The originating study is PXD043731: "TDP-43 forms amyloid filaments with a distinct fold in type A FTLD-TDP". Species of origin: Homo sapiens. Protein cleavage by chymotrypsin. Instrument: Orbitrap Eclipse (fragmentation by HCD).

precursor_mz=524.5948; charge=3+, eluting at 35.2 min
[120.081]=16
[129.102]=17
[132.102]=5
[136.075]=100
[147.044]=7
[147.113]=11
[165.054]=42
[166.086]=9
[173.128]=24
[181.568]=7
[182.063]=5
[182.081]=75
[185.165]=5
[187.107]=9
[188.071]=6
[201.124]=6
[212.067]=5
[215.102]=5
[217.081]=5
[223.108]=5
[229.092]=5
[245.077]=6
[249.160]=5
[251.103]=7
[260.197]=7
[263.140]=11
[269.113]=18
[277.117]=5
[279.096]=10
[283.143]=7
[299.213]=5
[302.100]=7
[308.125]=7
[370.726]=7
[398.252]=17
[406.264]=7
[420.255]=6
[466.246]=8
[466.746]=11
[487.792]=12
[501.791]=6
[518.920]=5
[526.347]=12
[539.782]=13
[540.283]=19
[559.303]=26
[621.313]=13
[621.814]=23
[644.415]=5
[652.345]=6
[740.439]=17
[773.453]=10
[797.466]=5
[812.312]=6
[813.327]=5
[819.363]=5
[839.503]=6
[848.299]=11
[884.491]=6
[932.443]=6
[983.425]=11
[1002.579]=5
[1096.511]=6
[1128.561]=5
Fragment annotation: 182.081 = y(1); 269.113 = y(2); 398.252 = b(3); 526.347 = b(4); 740.439 = b(6); 370.726 = b(6)^2; 839.503 = b(7); 420.255 = b(7)^2; 1002.579 = b(8); 501.791 = b(8)^2; 559.303 = b(9)^2; 652.345 = b(11)^2; 251.103 = y(2)-H2O; 308.125 = y(3)-H2O; 518.920 = parent-NH3^3; 187.107 = int. VD-CO; 215.102 = int. VD; 217.081 = int. DE-CO; 245.077 = int. DE; 263.140 = int. VY; 279.096 = int. YD; 302.100 = int. DEG; 136.075 = imm(Y)
Putative peptide: RIQKVDVYDEGSY (almost certain)
Molecular formula: C69H106N18O24; Calculated mass: 1570.7627 Da; Error: -0.1 ppm; Matched intensity: 49%; Bonds covered: 8 of 12; From protein: Limbic system-associated membrane protein (LSAMP, Q13449); Location: 97-109; Protein's organism: Homo sapiens; Neutral mass: 1570.763 Da; Stretches of unproven order: R1-Q3, V5-D6, E10-G11